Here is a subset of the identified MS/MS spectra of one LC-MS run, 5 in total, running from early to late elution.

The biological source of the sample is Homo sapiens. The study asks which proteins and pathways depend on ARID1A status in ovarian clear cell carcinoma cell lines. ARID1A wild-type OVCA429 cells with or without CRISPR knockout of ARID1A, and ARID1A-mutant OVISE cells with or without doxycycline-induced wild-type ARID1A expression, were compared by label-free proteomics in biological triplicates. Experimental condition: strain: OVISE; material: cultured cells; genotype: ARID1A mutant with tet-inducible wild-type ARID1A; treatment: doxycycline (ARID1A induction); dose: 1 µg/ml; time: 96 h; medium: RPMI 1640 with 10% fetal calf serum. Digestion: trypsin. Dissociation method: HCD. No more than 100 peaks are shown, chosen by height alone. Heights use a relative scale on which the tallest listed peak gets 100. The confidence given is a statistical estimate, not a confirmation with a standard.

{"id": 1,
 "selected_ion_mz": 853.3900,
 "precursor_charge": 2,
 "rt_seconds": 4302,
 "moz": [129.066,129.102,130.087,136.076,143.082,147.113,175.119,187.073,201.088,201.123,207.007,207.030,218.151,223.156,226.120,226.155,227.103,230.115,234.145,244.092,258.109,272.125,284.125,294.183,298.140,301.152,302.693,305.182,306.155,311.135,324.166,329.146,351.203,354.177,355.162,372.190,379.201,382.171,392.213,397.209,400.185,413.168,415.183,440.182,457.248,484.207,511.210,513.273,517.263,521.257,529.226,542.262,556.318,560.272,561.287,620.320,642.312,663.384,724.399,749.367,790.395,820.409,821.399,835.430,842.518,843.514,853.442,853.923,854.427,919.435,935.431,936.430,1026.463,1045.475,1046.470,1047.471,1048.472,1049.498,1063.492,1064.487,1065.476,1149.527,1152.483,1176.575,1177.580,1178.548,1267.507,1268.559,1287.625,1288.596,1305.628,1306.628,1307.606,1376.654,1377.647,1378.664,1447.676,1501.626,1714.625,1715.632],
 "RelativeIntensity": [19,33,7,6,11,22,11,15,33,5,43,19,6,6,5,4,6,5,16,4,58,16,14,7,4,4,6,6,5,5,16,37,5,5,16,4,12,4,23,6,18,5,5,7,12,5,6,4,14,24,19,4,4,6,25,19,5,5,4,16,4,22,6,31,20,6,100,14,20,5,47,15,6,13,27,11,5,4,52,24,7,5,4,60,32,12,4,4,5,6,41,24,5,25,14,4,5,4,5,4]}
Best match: AGEAAELQDAEVESSAK isolated at M+1 - 90%
Species: Homo sapiens | Neutral mass: 1704.765 Da (M+1 peak) | Residues the ladder does not order: A1-G2
Peak labels: 1176.575 [y11] | 258.109 [b3] | 1063.492 [y10] | 935.431 [y9] | 1305.628 [y12] | 329.146 [b4] | 201.088 [int EA] | 129.102 [y1-H2O] | 1177.580 [y11 isotope] | 1046.470 [y10-NH3] | 1376.654 [y13] | 1306.628 [y12 isotope] | 1064.487 [y10 isotope] | 521.257 [y5] | 392.213 [y4] | 820.409 [y8] | 147.113 [y1] | 129.066 [b2] | 529.226 [b6] | 620.320 [y6] | 400.185 [b5] | 272.125 [int EAA] | 749.367 [y7] | 187.073 [int GE] | 936.430 [y9 isotope] | 1377.647 [y13 isotope] | 1045.475 [y10-H2O] | 143.082 [int AA] | 1047.471 [y10-NH3 isotope] | 130.087 [y1-NH3] | 1288.596 [y12-NH3] | 511.210 [b6-H2O] | 218.151 [y2] | 305.182 [y3] | 1048.472 [y10-NH3 2nd isotope] | 230.115 [a3] | 201.123 [y2-NH3] | 415.183 [int DAEV] | 642.312 [b7] | 311.135 [b4-H2O] | 382.171 [b5-H2O] | 372.190 [a5] | 244.092 [int QD] | 301.152 [a4]

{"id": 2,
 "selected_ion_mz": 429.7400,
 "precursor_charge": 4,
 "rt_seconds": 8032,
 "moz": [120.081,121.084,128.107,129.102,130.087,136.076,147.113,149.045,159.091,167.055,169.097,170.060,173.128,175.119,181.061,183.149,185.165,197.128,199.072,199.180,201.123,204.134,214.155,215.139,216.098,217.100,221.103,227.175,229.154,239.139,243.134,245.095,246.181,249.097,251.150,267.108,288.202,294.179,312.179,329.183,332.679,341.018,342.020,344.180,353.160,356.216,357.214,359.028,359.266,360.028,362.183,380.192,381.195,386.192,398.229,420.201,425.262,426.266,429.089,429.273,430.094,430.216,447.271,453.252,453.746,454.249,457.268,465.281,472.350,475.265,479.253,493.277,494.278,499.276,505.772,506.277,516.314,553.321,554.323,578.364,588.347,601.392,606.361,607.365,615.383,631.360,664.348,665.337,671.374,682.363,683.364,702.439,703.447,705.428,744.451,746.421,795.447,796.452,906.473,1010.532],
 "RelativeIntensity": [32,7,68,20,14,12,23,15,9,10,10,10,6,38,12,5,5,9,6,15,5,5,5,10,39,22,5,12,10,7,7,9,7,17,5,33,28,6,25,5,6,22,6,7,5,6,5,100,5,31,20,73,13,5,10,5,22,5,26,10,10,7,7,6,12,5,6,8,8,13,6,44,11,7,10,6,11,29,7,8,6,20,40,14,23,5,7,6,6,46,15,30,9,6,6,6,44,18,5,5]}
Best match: EHLILVSQLEQLHR isolated at M+1 - 85%; or something unlisted - 15%
Species: Homo sapiens | Neutral mass: 1714.931 Da (M+1 peak) | Residues the ladder does not order: E1-H2, S7-Q8
Peak labels: 380.192 [b3] | 682.363 [y5] | 493.277 [b4] | 795.447 [y6] | 606.361 [b5] | 175.119 [y1] | 267.108 [b2] | 553.321 [y4] | 312.179 [y2] | 425.262 [y3] | 362.183 [b3-H2O] | 796.452 [y6 isotope] | 249.097 [b2-H2O] | 683.364 [y5 isotope] | 607.365 [b5 isotope] | 475.265 [b4-H2O] | 381.195 [b3 isotope] | 453.746 [y7-NH3^2] | 494.278 [b4 isotope] | 398.229 [y6^2] | 505.772 [y8^2] | 578.364 [a5] | 465.281 [a4] | 664.348 [y5-H2O] | 554.323 [y4 isotope] | 705.428 [b6] | 588.347 [b5-H2O] | 453.252 [y7-H2O^2] | 506.277 [y8^2 isotope] | 332.679 [y5-H2O^2] | 665.337 [y5-NH3] | 454.249 [y7-NH3^2 isotope] | 329.183 [int SQL] | 906.473 [y7-NH3] | 426.266 [y3 isotope] | 1010.532 [y8]

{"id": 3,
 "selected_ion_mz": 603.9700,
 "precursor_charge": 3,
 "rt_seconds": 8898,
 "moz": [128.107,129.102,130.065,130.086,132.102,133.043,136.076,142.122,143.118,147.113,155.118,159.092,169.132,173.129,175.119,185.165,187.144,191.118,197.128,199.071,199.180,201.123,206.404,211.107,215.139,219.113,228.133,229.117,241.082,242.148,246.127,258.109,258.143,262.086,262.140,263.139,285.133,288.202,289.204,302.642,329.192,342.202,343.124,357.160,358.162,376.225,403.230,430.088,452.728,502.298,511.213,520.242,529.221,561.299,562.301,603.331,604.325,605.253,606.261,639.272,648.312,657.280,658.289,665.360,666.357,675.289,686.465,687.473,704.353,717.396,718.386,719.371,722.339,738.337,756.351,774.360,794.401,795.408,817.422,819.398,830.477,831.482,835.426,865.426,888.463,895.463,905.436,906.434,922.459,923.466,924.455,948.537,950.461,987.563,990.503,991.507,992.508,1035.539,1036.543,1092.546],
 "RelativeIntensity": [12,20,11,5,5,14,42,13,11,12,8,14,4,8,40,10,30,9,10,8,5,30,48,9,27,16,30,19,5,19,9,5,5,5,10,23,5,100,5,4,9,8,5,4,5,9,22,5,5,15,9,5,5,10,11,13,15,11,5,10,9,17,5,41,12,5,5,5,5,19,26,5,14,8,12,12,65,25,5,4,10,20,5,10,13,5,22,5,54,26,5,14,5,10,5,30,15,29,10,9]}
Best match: VQSGSESVIQEYVDLR isolated at M+1 - 90%
Species: Homo sapiens | Neutral mass: 1808.888 Da (M+1 peak) | Residues the ladder does not order: V1-Q2, S3-S7
Peak labels: 288.202 [y2] | 794.401 [y6] | 922.459 [y7] | 136.076 [Imm-Y] | 665.360 [y5] | 175.119 [y1] | 228.133 [b2] | 1035.539 [y8] | 923.466 [y7 isotope] | 795.408 [y6 isotope] | 905.436 [y7-NH3] | 403.230 [y3] | 657.280 [b7-H2O] | 502.298 [y4] | 756.351 [b8-H2O] | 774.360 [b8] | 1036.543 [y8 isotope] | 211.107 [b2-NH3] | 452.728 [y7-H2O^2] | 675.289 [b7] | 906.434 [y7-NH3 isotope] | 289.204 [y2 isotope] | 520.242 [int QEYV]

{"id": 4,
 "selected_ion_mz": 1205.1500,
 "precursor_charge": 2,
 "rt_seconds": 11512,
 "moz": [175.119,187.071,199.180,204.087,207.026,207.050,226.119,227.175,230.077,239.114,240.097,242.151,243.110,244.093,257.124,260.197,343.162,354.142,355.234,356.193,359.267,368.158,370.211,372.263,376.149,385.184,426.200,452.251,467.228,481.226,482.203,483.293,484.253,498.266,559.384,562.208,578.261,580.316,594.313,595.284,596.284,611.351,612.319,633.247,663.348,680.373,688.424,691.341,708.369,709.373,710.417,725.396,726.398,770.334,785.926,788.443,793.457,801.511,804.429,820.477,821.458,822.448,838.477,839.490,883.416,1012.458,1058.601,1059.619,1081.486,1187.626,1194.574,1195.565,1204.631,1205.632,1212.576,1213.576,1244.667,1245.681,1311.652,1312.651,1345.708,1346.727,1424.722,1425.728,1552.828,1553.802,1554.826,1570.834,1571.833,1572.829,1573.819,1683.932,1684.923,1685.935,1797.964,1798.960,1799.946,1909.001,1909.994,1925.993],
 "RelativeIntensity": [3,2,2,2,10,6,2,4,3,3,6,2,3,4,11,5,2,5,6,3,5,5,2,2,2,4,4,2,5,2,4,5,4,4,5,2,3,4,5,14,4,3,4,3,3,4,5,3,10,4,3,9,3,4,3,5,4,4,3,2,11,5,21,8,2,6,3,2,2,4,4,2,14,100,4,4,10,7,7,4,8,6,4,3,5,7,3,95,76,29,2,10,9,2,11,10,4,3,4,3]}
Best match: LLQQQNLPQTGEQELESLVLK isolated at M+1 - 90%
Species: Homo sapiens | Neutral mass: 2408.285 Da (M+1 peak) | Residues the ladder does not order: P8-Q9, G11-E12, Q13-E14, S17-L18, L20-K21
Peak labels: 1570.834 [y14] | 1571.833 [y14 isotope] | 1572.829 [y14 2nd isotope] | 838.477 [b7] | 821.458 [b7-NH3] | 1797.964 [y16] | 257.124 [int QQ] | 1244.667 [y11] | 1798.960 [y16 isotope] | 708.369 [b6-NH3] | 1683.932 [y15] | 725.396 [b6] | 1684.923 [y15 isotope] | 1345.708 [y12] | 1553.802 [y14-NH3] | 1245.681 [y11 isotope] | 355.234 [b3] | 1552.828 [y14-H2O] | 559.384 [y5] | 483.293 [b4] | 688.424 [y6] | 359.267 [y3] | 260.197 [y2] | 385.184 [int QQQ] | 484.253 [int QQNL] | 227.175 [b2] | 1909.994 [y17-NH3 isotope] | 498.266 [int LQQQ] | 801.511 [y7] | 709.373 [b6-NH3 isotope] | 726.398 [b6 isotope] | 1058.601 [y9] | 611.351 [b5] | 785.926 [y14^2] | 1909.001 [y17-NH3] | 356.193 [int QNL] | 243.110 [int QN] | 1925.993 [y17] | 1573.819 [y14 3rd isotope] | 242.151 [int LQ] | 1685.935 [y15 2nd isotope] | 820.477 [b7-H2O] | 226.119 [int PQ] | 199.180 [a2] | 370.211 [int LQQ] | 187.071 [int GE]

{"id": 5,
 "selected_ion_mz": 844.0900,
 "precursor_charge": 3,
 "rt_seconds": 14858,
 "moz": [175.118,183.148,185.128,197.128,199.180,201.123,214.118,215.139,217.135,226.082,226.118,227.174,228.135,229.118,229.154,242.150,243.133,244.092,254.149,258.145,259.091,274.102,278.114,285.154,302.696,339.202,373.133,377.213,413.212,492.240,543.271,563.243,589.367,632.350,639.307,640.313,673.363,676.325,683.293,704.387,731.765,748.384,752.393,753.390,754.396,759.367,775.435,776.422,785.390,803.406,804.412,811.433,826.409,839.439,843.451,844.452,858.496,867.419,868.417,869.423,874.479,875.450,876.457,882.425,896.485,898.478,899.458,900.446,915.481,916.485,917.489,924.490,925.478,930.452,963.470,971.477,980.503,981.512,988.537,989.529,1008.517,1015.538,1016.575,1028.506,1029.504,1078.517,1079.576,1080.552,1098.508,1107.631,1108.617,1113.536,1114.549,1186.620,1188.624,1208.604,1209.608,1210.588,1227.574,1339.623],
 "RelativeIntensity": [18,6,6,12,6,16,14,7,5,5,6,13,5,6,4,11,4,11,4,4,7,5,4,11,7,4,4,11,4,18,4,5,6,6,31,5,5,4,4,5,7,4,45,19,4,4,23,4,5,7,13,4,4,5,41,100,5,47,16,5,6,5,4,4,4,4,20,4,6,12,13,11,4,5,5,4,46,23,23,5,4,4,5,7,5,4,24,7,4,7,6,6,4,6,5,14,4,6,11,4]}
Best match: VNAQFLELYNEEVLDLFDTTR isolated at M+1 - 90%
Species: Homo sapiens | Neutral mass: 2529.248 Da (M+1 peak) | Residues the ladder does not order: V1-N2, F5-L6, E7-L8, Y9-E11
Peak labels: 867.419 [y7] | 980.503 [y8] | 752.393 [y6] | 639.307 [y5] | 1079.576 [y9] | 981.512 [y8 isotope] | 753.390 [y6 isotope] | 492.240 [y4] | 175.118 [y1] | 868.417 [y7 isotope] | 214.118 [b2] | 1208.604 [y10] | 917.489 [b8 2nd isotope] | 916.485 [b8 isotope] | 377.213 [y3] | 285.154 [b3] | 915.481 [b8] | 640.313 [y5 isotope] | 673.363 [b6] | 963.470 [y8-NH3] | 869.423 [y7 2nd isotope] | 413.212 [b4] | 1209.608 [y10 isotope] | 373.133 [int NEE] | 754.396 [y6 2nd isotope]